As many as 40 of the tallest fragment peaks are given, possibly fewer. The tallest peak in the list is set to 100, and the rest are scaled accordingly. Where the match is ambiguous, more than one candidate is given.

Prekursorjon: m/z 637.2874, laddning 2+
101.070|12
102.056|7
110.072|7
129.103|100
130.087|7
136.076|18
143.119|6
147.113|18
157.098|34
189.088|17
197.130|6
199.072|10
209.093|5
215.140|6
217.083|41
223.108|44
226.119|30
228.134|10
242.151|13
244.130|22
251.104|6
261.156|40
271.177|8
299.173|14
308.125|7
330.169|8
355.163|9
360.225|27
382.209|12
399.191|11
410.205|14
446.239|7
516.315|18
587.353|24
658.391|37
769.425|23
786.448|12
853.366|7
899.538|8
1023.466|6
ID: SYGLTEDTMEK (confidence 0.90)
PTMs: none
Molecular formula: C53H84N12O22S
Calculated mass: 1272.5544 Da
Mass error: +4.6 ppm
Share of listed intensity explained: 31%
Backbone bonds with an ion: 4 of 10
Measured neutral mass: 1272.560 Da
Stretches of unproven order: S1-Y2, T5-E10
Explained peaks: imm(E) 102.056, y1-H2O 129.103, y1-NH3 130.087, imm(Y) 136.076, y1 147.113, a2 223.108, b2 251.104, b3 308.125, y7 853.366, y9 1023.466
Apparently also in the isolation window: GVSELQAAGVVNK/2 at m/z 636.35, with b2 157.098, b3 244.130, y2 261.156, y3 360.225, y5 516.315, y6 587.353, y7 658.391, y8 786.448, y9 899.538

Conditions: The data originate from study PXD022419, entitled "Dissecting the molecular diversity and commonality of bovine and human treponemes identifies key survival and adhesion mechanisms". Proteins were subjected to digestion with trypsin. Acquisition was done on Q Exactive.